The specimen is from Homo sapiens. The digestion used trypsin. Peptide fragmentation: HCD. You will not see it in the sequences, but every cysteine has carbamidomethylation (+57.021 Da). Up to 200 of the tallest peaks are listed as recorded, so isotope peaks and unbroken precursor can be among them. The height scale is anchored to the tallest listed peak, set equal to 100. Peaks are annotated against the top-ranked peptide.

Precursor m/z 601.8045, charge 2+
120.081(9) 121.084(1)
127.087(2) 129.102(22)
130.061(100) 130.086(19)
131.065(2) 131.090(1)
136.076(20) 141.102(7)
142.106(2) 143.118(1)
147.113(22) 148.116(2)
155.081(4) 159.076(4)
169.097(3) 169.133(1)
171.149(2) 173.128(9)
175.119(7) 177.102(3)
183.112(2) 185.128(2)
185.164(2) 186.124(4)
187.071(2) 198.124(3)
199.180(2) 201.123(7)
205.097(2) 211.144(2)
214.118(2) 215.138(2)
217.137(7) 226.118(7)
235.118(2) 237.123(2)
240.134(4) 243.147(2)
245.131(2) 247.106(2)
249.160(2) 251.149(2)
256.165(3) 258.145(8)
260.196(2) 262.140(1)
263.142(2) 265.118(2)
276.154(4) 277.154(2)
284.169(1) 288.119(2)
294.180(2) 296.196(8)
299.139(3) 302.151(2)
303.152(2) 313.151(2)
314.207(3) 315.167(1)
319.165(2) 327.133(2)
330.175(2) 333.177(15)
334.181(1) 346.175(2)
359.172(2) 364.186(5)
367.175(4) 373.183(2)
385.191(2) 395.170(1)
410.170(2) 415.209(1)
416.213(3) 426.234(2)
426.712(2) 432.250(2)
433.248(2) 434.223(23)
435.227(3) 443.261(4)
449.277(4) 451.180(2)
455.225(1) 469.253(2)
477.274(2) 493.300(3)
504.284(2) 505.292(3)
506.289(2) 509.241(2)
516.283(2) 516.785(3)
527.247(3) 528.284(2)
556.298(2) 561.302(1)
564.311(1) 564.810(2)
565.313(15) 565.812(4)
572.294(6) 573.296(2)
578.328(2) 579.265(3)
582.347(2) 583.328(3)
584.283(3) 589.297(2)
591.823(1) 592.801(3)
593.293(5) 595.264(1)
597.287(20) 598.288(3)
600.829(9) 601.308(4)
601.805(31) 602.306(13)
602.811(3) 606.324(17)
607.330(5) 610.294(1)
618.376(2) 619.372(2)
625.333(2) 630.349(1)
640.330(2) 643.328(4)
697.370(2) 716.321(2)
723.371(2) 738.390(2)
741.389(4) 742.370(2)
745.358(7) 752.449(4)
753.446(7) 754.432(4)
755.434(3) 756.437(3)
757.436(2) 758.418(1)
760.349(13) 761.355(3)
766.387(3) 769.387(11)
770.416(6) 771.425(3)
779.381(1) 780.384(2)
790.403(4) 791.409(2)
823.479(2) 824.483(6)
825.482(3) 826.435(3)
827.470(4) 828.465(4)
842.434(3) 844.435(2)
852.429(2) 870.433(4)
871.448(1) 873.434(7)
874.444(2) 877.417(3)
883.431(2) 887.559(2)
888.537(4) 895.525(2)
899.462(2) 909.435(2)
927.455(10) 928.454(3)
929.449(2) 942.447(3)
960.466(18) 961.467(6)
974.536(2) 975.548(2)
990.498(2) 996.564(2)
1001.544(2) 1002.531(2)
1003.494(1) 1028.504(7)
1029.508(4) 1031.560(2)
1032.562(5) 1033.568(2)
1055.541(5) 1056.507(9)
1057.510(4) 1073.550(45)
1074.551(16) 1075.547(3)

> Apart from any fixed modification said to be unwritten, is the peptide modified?
Yes, the peptide bears acetylation on the N-terminus.

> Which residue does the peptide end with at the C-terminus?
Residue: lysine (K).

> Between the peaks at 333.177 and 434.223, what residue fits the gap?
Taking the difference yields 101.046, in agreement with threonine (T), residue mass 101.048.

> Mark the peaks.
y9 at 1073.55 | y4 at 434.22 | y1 at 147.11 | y1-H2O at 129.10 | immonium Y at 136.08 | y5 at 597.29 | y1-NH3 at 130.09 | y8 at 960.47 | y9 isotope at 1074.55 | y3 at 333.18 | y6 at 760.35 | b8 at 927.46 | int(IS-CO) at 173.13 | int(ISL-H2O) at 296.20 | y2-H2O at 258.15 | int(IS) at 201.12 | y7 at 873.43 | y8 isotope at 961.47 | y9-H2O at 1055.54 | prec-NH3++ at 593.29 | int(SLY) at 364.19 | y2 at 276.15 | int(TG) at 159.08 | b7 at 870.43 | prec-H2O++ at 592.80 | int(SLYY) at 527.25 | int(ISL) at 314.21 | y6 isotope at 761.36 | y9 2nd isotope at 1075.55 | y4-H2O at 416.21 | y5 isotope at 598.29 | y4 isotope at 435.23 | int(YY-CO) at 299.14 | a7 at 842.43 | b8 isotope at 928.45 | y8-H2O at 942.45 | b8-H2O at 909.44 | int(LY-CO) at 249.16 | int(YT-H2O) at 247.11 | int(TGE) at 288.12 | int(ISLY) at 477.27 | int(YT) at 265.12 | int(YY) at 327.13 | int(LY) at 277.15 | int(GE) at 187.07 | int(IS-H2O) at 183.11 | y7 isotope at 874.44 | b8 2nd isotope at 929.45 | a2 at 215.14 | int(SLY-H2O) at 346.18 | int(YTGE) at 451.18 | int(YT-CO) at 237.12 | y1 isotope at 148.12 | y3 isotope at 334.18 | y3-H2O at 315.17 | y1-NH3 isotope at 131.09

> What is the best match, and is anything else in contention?
[Acetyl]-SISLYYTGEK (confidence 0.90)

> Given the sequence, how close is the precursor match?
The mass error is +6.5 ppm, as the calculated m/z is 601.8006.

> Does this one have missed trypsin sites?
Count: 0.

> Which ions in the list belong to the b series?
b7 and b8.

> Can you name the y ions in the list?
y1, y2, y3, y4, y5, y6, y7, y8 and y9.